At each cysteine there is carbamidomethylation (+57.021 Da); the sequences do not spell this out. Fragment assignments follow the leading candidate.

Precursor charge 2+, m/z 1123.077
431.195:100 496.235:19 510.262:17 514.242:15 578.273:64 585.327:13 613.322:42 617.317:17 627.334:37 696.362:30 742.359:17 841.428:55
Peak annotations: 431.20 (y4) | 578.27 (y5 +F) | 514.24 (b5) | 613.32 (b6 +V) | 841.43 (b8 +LD) | 496.24 (b5-H2O) | 585.33 (a6) | 627.33 (int(PETTVV))
Best candidate: VLEDGVLDPETTVVSIFPSPM
Estimated probability: 0.90
Other contenders: none
Share of listed intensity explained: 81%
Cleavages seen: 5 of 20
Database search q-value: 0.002
Precursor neutral mass: 2244.139 Da
Specificity: one end was not made by the enzyme
Order taken from the database: V1-G5, L7-D8, P9-I16, P18-M21

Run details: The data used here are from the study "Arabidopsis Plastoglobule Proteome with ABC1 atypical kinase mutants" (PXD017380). This one is from Arabidopsis thaliana. Recorded for this sample: strain: Col-0; time: 2.5 weeks growth; medium: soil, 16 hour photoperiod. Peptides were generated by digestion with trypsin. MS/MS acquired on Q Exactive.